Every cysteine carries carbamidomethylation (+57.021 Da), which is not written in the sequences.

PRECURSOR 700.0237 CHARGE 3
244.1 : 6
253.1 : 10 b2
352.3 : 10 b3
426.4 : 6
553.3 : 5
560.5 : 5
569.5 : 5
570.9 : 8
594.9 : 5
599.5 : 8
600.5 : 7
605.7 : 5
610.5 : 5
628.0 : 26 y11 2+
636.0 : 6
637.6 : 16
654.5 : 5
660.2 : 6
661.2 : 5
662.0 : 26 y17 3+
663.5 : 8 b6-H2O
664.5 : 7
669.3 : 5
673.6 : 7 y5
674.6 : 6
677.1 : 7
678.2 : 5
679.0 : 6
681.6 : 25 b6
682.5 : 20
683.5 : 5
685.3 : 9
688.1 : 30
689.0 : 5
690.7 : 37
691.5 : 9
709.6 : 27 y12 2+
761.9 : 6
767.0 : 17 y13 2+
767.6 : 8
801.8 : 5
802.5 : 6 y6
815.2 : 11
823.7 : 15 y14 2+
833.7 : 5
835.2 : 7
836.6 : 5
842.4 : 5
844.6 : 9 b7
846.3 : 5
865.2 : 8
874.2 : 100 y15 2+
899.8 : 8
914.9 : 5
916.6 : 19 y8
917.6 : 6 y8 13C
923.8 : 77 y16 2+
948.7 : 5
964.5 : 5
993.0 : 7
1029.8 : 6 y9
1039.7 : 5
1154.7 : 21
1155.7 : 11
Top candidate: DHVTLDYPQLGGEQELKR (99%)
Molecular formula: C91H144N26O31
Monoisotopic mass: 2097.0491 Da
Intensity explained: 51%
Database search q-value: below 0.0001
From protein: cysteine desulfurase (NWMN_1524, A0A0H3KD37)
Neutral mass: 2097.049 Da
Order not shown by the fragments: P8-Q9, Q14-R18

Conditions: Species sampled: Staphylococcus aureus subsp. aureus str. Newman. Digestion enzyme: trypsin. Peptides were fragmented with CID. Fragments were measured at unit resolution, so match them within 0.5 m/z.